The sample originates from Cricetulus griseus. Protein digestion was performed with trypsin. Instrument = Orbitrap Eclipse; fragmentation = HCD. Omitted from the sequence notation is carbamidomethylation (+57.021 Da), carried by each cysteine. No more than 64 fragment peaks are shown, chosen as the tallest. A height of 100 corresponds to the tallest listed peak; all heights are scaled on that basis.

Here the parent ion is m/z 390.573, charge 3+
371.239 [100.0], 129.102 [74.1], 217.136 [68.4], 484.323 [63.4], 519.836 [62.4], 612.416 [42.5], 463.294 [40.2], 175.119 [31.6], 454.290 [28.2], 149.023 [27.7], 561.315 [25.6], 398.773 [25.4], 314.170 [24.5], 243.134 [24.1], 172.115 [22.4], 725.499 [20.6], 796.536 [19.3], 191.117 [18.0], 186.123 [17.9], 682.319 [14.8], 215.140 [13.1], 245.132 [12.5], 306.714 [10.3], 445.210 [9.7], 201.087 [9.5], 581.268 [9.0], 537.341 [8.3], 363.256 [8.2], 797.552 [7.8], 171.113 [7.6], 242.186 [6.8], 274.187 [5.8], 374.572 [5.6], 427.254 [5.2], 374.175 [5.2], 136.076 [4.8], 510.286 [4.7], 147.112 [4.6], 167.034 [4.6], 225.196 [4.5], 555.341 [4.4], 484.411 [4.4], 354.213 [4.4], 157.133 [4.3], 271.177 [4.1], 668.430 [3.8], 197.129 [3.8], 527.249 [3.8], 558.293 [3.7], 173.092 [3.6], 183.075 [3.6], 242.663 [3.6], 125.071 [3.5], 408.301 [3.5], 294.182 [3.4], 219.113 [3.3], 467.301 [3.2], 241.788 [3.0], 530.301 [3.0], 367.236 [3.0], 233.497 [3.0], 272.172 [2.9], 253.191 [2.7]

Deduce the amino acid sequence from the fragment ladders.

Precursor m/z 390.573, charge 3+, neutral mass 1168.697 Da.

y fragments, read from the C-terminus, starting with one water and one proton (19.018):
y1 175.119: +156.101 = R
y2 274.187: +99.068 = V
y3 371.239: +97.052 = P
y4 484.323: +113.084 = L/I
y5 612.416: +128.093 = K
y6 725.499: +113.083 = L/I
y7 796.536: +71.037 = A
The whole peptide (MH+) lies 373.17 above the last y ion, matching a gap that this step does not resolve

b ladder from the N-terminus, baseline proton = 1.007:
b2 245.132: +244.125 = a gap that could be F + P, or L/I + M
b3 374.175: +129.043 = E
b4 445.210: +71.035 = A
b5 558.293: +113.083 = L/I

So far the sequence reads (244.125 Da)EALKLPVR, with masses in place of the unread parts. Mass does not tell L from I, so L stands for either.

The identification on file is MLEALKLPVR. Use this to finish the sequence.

ML accounts for the 244.125 gap (calc. 244.125).
Peptide mass: 1168.700 Da (calculated).

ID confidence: confident, 99%
Annotated peaks: 173.092: int(EA-CO); 175.119: y1; 183.075: int(EA-H2O); 186.123: y3(2+); 197.129: int(PV); 201.087: int(EA); 215.140: int(LE-CO); 217.136: a2; 242.186: int(LK); 242.663: y4(2+); 243.134: int(LE); 245.132: b2; 274.187: y2; 306.714: y5(2+); 314.170: int(LEA); 354.213: y3-NH3; 363.256: y6(2+); 371.239: y3; 374.175: b3; 398.773: y7(2+); 427.254: int(LEAL); 445.210: b4; 454.290: y8-H2O(2+); 463.294: y8(2+); 467.301: y4-NH3; 484.323: y4; 519.836: y9(2+); 530.301: a5; 558.293: b5; 612.416: y5; 725.499: y6; 796.536: y7